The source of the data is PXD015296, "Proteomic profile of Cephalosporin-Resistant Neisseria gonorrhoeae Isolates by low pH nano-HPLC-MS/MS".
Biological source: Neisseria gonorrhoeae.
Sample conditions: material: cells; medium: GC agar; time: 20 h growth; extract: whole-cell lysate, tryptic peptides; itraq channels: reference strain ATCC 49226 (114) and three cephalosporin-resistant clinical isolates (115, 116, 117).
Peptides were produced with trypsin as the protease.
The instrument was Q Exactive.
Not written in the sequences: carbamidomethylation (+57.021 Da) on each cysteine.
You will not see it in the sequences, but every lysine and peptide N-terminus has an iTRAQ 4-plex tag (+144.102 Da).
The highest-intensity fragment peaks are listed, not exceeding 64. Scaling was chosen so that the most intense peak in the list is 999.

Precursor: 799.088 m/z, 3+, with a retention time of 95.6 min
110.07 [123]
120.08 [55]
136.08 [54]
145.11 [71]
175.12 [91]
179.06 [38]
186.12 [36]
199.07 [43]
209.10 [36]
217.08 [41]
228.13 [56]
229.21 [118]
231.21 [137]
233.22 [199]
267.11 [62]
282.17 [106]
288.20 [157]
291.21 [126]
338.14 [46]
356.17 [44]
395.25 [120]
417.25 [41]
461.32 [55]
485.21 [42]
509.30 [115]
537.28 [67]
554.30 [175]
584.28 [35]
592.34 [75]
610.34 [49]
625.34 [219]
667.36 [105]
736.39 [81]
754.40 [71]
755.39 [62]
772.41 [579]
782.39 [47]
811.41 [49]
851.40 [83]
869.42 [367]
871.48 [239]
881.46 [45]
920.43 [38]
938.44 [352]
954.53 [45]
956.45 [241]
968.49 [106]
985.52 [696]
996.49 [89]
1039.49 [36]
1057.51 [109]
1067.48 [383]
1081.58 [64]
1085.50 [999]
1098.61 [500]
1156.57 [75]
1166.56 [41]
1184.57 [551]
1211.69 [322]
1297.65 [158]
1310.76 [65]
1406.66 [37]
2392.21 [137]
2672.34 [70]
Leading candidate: HINTGSDSEVLLNVFAHELR [very strong, 99%]
Chemical formula: C102[13C]3H167N30[15N]O33
Matched intensity: 84%
Residues whose order the peaks leave open: none
Explained peaks:
110.07 [123] <immonium H>
120.08 [55] <immonium F>
136.08 [54] <?>
145.11 [71] <whole tag>
175.12 [91] <y1>
179.06 [38] <?>
186.12 [36] <?>
199.07 [43] <internal SE-H2O>
209.10 [36] <internal AH>
217.08 [41] <internal SE>
228.13 [56] <internal IN>
229.21 [118] <?>
231.21 [137] <?>
233.22 [199] <?>
267.11 [62] <internal HE>
282.17 [106] <b1>
288.20 [157] <y2>
291.21 [126] <?>
338.14 [46] <internal AHE>
356.17 [44] <internal FAH>
395.25 [120] <b2>
417.25 [41] <y3>
461.32 [55] <?>
485.21 [42] <internal FAHE>
509.30 [115] <b3>
537.28 [67] <y4-NH3>
554.30 [175] <y4>
584.28 [35] <?>
592.34 [75] <b4-H2O>
610.34 [49] <b4>
625.34 [219] <y5>
667.36 [105] <b5>
736.39 [81] <b6-H2O>
754.40 [71] <b6>
755.39 [62] <y6-NH3>
772.41 [579] <y6>
782.39 [47] <?>
811.41 [49] <?>
851.40 [83] <?>
869.42 [367] <b7>
871.48 [239] <y7>
881.46 [45] <?>
920.43 [38] <?>
938.44 [352] <b8-H2O>
954.53 [45] <?>
956.45 [241] <b8>
968.49 [106] <y8-NH3>
985.52 [696] <y8>
996.49 [89] <?>
1039.49 [36] <?>
1057.51 [109] <a9>
1067.48 [383] <b9-H2O>
1081.58 [64] <y9-NH3>
1085.50 [999] <b9>
1098.61 [500] <y9>
1156.57 [75] <a10>
1166.56 [41] <b10-H2O>
1184.57 [551] <b10>
1211.69 [322] <y10>
1297.65 [158] <b11>
1310.76 [65] <y11>
1406.66 [37] <?>
2392.21 [137] <?>
2672.34 [70] <?>